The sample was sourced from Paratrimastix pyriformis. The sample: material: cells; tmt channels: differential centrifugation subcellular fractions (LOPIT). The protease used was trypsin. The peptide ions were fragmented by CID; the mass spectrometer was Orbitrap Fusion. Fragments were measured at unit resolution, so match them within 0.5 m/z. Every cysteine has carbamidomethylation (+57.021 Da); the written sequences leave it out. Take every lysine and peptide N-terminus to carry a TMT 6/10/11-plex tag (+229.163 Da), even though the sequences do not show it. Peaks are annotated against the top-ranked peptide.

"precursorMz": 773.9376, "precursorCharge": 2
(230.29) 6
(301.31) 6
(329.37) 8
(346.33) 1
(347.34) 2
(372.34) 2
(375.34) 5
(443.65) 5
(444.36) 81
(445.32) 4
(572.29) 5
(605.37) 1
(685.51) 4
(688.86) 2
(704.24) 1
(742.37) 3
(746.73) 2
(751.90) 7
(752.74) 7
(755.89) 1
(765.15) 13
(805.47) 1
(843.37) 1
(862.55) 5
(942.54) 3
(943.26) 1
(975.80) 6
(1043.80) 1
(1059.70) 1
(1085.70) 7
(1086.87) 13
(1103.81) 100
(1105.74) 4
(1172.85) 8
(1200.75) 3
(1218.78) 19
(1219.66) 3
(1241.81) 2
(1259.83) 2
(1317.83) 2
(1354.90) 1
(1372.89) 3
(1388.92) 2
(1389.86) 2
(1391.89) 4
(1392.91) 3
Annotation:
375.34: y3 +SIR
605.37: y5 +TE
862.55: y8 +GTV
975.80: y9 +I
1103.81: y10 +Q
1218.78: y11 +N[+0.9840]
329.37: b1 +V
444.36: b2 +N[+0.9840]
572.29: b3 +Q
685.51: b4 +I
742.37: b5 +G
942.54: b7 +TV
1172.85: b9 +TE
1259.83: b10 +S
1372.89: b11 +I
1085.70: y10-H2O
1086.87: y10-NH3
1200.75: y11-H2O
301.31: a1
765.15: precursor-H2O(2+)
445.32: b2 M+1
1219.66: y11 M+1
Candidate: VN[+0.9840]QIGTVTESIR
Match confidence: very likely, 90%
Not ruled out: VNQ[+0.9840]IGTVTESIR - long shot, 10%
The fragments leave the site open.
Formula: C63[13C]4H116N17[15N]O23 | Calculated monoisotopic mass: 1545.8565 Da | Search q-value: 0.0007 | Taxon: Paratrimastix pyriformis | Neutral mass: 1545.861 Da